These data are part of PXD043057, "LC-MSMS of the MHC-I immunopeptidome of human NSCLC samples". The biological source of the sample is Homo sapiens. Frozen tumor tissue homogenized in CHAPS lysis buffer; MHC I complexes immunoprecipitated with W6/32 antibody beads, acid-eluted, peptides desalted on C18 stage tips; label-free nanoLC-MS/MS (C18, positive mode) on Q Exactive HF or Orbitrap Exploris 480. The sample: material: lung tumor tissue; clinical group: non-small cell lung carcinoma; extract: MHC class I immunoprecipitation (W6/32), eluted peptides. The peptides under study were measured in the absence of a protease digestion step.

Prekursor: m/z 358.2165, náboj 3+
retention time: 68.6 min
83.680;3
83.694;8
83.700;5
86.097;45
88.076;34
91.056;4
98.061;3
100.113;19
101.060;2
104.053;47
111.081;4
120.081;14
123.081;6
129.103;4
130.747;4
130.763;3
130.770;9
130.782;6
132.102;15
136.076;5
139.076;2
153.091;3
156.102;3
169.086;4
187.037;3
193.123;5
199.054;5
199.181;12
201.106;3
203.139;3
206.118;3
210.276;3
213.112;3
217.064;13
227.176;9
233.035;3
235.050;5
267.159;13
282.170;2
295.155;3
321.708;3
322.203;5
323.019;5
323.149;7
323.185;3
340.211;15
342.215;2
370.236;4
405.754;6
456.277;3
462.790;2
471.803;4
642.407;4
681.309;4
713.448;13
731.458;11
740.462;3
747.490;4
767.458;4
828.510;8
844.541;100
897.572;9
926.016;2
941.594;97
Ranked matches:
#1 MPPLRFKAL, 0.95
Chemical formula: C51H85N13O10S | Monoisotopic mass: 1071.6263 Da | Matched intensity: 53% | Bonds covered: 5 of 8 | Protein match: Solute carrier family 38 member 10 (SLC38A10, Q9HBR0) | Protein's organism: Homo sapiens
Ions assigned:
- 132.102: y1+
- 203.139: y2+
- 747.490: y6+
- 844.541: y7+
- 941.594: y8+
- 462.790: y8-NH3++
- 201.106: a2+
- 642.407: PLRFK internal
- 713.448: PLRFKA internal
- 86.097: imm(L/I)
- 104.053: imm(M)
- 120.081: imm(F)